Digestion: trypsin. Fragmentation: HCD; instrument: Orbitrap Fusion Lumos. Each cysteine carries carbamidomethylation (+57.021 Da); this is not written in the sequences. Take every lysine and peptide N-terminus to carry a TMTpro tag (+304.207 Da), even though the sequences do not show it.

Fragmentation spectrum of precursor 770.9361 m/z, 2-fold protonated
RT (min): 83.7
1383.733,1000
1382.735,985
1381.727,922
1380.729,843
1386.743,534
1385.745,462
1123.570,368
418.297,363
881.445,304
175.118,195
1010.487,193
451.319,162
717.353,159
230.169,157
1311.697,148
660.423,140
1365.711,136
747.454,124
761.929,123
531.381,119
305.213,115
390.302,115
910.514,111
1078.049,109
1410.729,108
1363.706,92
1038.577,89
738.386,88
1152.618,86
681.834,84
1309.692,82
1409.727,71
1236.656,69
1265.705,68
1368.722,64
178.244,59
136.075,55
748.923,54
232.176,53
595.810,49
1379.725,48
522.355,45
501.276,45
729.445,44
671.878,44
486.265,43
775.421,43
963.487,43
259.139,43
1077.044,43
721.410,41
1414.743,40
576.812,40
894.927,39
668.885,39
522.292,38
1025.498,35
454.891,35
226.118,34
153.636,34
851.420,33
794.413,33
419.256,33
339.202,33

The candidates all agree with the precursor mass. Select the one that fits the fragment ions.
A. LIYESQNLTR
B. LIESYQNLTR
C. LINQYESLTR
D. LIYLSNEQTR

Pick B, LIESYQNLTR. The number of matched b and y ions is 9 for A, 13 for B, 7 for C and 6 for D.

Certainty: confident
Assignments: [(175.118, "y1"), (794.413, "y6"), (881.445, "y7"), (1010.487, "y8"), (1123.570, "y9"), (418.297, "b1"), (531.381, "b2"), (660.423, "b3"), (747.454, "b4"), (910.514, "b5"), (1038.577, "b6"), (1152.618, "b7"), (1265.705, "b8"), (259.139, "y2-NH3"), (486.265, "y4-NH3"), (729.445, "b4-H2O"), (390.302, "a1"), (761.929, "precursor-H2O++"), (136.075, "imm Y"), (305.213, "whole tag")]